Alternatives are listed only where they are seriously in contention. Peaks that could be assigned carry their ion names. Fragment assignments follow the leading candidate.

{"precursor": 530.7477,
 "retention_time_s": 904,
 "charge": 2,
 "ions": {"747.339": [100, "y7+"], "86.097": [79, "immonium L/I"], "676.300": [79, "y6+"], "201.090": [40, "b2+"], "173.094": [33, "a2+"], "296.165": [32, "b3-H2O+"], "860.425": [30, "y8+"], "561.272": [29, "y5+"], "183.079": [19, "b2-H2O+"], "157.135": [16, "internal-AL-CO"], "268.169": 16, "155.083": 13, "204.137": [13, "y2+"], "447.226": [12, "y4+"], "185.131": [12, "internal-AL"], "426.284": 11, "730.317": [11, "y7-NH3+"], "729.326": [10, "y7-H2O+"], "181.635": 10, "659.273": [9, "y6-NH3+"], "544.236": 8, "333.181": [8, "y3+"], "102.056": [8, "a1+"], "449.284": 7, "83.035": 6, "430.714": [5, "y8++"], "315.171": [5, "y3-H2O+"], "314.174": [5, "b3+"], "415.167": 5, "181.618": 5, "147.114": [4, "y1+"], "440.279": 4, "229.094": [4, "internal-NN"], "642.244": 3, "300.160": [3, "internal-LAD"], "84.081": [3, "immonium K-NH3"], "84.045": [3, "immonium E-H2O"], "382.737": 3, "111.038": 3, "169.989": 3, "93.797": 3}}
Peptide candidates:
1) EALADNNEGK (0.99)
Modified residues: none
Precursor mass error: -2.3 ppm
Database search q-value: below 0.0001
Neutral mass: 1059.481 Da

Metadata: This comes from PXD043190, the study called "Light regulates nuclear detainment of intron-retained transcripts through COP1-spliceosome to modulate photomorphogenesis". The sample was prepared from Arabidopsis thaliana. Sample conditions: genotype: DCS2 overexpression (YFP tag); treatment: immunoprecipitation bait DCS2 (YFP tag). The protease used was trypsin. Spectra were acquired by HCD fragmentation; the instrument was Orbitrap Fusion.